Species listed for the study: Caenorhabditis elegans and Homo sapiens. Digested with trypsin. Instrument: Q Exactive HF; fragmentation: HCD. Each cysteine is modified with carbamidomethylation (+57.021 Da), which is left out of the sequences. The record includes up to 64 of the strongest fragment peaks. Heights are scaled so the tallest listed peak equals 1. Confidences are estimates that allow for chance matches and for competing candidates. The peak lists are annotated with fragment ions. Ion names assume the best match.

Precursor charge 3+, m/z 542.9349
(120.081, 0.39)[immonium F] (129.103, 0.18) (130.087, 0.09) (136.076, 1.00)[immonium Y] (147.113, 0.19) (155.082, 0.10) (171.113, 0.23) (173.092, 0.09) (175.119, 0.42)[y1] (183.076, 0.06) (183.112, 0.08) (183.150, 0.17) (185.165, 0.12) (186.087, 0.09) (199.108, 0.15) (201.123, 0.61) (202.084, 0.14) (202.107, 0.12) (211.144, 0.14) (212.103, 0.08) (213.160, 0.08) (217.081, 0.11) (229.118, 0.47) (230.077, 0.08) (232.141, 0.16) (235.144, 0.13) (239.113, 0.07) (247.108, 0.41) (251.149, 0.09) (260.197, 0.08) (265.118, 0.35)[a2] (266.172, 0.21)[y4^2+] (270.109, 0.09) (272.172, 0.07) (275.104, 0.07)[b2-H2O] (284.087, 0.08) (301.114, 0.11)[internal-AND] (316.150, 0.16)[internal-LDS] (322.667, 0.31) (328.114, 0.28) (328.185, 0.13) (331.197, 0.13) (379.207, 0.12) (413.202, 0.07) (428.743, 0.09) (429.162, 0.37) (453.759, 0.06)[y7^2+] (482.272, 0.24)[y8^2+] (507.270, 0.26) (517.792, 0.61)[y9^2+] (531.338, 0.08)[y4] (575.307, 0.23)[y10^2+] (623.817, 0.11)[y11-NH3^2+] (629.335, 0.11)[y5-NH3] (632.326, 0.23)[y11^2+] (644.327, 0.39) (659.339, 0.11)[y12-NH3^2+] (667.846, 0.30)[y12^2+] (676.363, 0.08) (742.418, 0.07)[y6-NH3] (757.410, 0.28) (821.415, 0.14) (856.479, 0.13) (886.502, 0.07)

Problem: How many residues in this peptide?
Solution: 14 residues.

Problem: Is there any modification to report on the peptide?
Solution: Modifications to report: none.

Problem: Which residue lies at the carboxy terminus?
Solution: Arginine, written R.

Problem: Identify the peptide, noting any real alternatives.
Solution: EYANDAGFLDSIRR, very high

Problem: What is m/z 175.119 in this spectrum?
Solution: The peak at m/z 175.119 belongs to y1, i.e. the last residue (R), charge 1+.

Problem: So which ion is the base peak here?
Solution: Assignment for m/z 136.076: immonium Y, i.e. the immonium ion of tyrosine.

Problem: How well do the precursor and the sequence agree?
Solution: That is an error of +1.9 ppm, since the calculated m/z is 542.9339.